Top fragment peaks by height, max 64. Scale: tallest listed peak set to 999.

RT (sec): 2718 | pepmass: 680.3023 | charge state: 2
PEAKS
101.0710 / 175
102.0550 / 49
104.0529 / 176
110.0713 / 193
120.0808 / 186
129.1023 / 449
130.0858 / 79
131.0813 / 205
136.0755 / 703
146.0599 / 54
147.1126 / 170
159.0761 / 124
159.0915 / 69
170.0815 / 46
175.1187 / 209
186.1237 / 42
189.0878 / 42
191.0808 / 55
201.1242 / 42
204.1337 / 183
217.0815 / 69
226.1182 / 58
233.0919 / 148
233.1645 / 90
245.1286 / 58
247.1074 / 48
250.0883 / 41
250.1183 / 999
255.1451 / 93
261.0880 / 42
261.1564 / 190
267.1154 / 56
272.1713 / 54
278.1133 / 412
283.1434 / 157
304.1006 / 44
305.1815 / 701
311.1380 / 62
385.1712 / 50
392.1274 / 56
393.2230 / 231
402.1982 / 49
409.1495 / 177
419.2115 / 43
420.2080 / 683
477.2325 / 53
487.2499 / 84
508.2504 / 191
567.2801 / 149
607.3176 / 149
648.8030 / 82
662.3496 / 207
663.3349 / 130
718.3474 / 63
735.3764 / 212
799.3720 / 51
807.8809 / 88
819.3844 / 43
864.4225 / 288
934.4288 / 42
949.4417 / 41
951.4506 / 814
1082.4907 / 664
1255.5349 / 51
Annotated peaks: Imm-Q = 101.0710 | Imm-E = 102.0550 | Imm-M = 104.0529 | Imm-F = 120.0808 | Imm-Y = 136.0755 | y1 = 175.1187 | int(SE-CO) = 189.0878 | int(SE) = 217.0815 | a2 = 250.1183 | b2-NH3 = 261.0880 | b2 = 278.1133 | b3-NH3 = 392.1274 | y3 = 393.2230 | b3 = 409.1495 | y4 = 508.2504 | y5 = 607.3176 | y6-NH3 = 718.3474 | y6 = 735.3764 | y7 = 864.4225 | y8-NH3 = 934.4288 | y8 = 951.4506 | y9 = 1082.4907
What it could be:
1. NYMSEQVDFAR [confident]
Share of listed intensity explained: 53%
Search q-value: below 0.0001
Observed mass: 1358.590 Da
Order taken from the database: N1-Y2, F9-A10

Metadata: Sample: Maribacter sp. MAR_2009_72. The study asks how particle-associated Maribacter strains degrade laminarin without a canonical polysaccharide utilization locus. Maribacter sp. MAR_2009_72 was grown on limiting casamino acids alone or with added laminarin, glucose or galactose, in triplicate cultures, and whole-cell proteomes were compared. Sample details: strain: MAR_2009_72 (DSM 29384); material: cells; medium: HaHa_100V with 0.3 g/L casamino acids; treatment: galactose; dose: 2 g/L; time: harvest at OD600 0.25. The proteins had been digested by trypsin. Setup: Q Exactive HF, HCD.